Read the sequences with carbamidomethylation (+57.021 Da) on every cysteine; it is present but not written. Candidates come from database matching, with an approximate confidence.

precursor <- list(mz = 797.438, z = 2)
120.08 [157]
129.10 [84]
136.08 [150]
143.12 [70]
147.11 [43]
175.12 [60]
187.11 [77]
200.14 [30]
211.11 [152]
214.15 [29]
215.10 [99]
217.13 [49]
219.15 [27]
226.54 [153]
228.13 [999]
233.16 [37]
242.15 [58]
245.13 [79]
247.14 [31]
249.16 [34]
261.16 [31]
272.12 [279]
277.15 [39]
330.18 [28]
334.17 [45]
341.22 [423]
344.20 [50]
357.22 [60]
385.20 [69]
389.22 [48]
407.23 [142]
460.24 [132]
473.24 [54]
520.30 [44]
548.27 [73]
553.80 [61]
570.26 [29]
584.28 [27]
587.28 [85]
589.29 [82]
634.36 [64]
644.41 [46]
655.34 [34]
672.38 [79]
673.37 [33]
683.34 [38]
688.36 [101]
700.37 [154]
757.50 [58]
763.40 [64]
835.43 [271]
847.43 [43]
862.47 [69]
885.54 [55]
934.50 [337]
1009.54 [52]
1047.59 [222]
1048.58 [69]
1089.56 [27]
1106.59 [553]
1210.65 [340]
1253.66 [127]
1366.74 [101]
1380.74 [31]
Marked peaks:
ion	m/z
y1 +K	147.11
y3 +PY	407.23
y5 +NL	634.36
y6 +E	763.40
y7 +V	862.47
y8 +F	1009.54
y9 +P	1106.59
y9^2+	553.80
y10 +F	1253.66
y11 +L	1366.74
b2 +VQ	228.13
b3 +L	341.22
y1-H2O	129.10
y3-H2O	389.22
y9-NH3	1089.56
b2-NH3	211.11
a2	200.14
internal QL-CO	214.15
internal FP-CO	217.13
internal FV-CO	219.15
internal LF-CO	233.16
internal QL	242.15
internal FP	245.13
internal FV	247.14
internal LF	261.16
internal PFV	344.20
internal PFVE	473.24
internal PFVEN	587.28
internal PFVENL	700.37
imm F	120.08
imm Y	136.08
ID: VQLFPFVENLPYK
Estimated confidence: very strong, 99%
Molecular formula: C79H116N16O19
Intensity explained: 56%
Bonds covered: 9 of 12
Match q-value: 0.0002
Measured neutral mass: 1592.861 Da
Residues whose order the peaks leave open: V1-Q2, N9-L10, P11-Y12
Another precursor seems to contribute: DVGIYIVFVEPSTR [z=2] - y1 175.12, b2 215.10, b3 272.12, b5 548.27, y5 589.29, y6 688.36, y7 835.43, y8 934.50, y9 1047.59, y10 1210.65

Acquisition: Derived from Fervidobacterium pennivorans DSM 9078. Experimental condition: strain: DSM 9078; genome: CP003260. The protease here was trypsin. The mass spectrometer used for acquisition was Orbitrap Exploris 480.